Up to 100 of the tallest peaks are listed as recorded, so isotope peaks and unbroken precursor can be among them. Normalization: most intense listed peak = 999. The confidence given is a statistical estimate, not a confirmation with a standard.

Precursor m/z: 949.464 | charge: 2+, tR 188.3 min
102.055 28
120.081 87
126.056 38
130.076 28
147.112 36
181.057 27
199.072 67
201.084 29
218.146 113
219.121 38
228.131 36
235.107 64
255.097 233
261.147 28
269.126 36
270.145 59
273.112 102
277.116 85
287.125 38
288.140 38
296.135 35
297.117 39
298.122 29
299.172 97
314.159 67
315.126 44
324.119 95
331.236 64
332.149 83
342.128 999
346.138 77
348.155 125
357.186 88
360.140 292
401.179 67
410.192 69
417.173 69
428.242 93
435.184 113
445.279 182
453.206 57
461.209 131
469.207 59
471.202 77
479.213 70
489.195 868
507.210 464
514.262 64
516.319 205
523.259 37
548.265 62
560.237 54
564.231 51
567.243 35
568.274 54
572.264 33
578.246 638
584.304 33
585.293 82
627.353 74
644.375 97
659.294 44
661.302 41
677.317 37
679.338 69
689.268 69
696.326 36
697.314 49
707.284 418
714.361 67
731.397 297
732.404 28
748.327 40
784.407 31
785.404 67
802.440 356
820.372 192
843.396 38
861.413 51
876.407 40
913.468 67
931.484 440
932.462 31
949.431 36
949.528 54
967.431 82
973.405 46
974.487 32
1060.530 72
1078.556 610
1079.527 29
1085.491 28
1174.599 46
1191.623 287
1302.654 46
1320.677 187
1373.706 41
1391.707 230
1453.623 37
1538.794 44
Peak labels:
y1 +K 147.112
y2 +A 218.146
y3 +L 331.236
y4 +N 445.279
y5 +A 516.319
y6 +Q 644.375
y7 +S 731.397
y8 +A 802.440
y9 +E 931.484
y10 +F 1078.556
y11 +L 1191.623
y12 +E 1320.677
y13 +A 1391.707
y14 +F 1538.794
b2 +[Acetyl]-TE 273.112
b3 +S 360.140
b4 +F 507.210
b5 +A 578.246
b6 +E 707.284
b7 +L 820.372
b8 +F 967.431
b13 1453.623
y4-17 428.242
y6-17 627.353
y8-17 785.404
y9-18 913.468
y10-18 1060.530
y11-17 1174.599
y12-18 1302.654
y13-18 1373.706
b2-18 255.097
b3-18 342.128
b4-18 489.195
b5-18 560.237
b6-18 689.268
a3 332.149
a4 479.213
int SF 235.107
int ANL 299.172
int FAE 348.155
int SQAN 401.179
int ESFA 435.184
imm. E 102.055
imm. F 120.081
y7+i 732.404
Leading candidate: [Acetyl]-TESFAELFEASQANLAK
Match probability: 0.99
Modifications: acetylation on the N-terminus | Cleavages seen: 15 of 16 | Neutral mass: 1896.913 Da | Residues the ladder does not order: T1-E2

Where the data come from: Digestion of the proteins employed trypsin. Instrument of acquisition: TripleTOF 5600.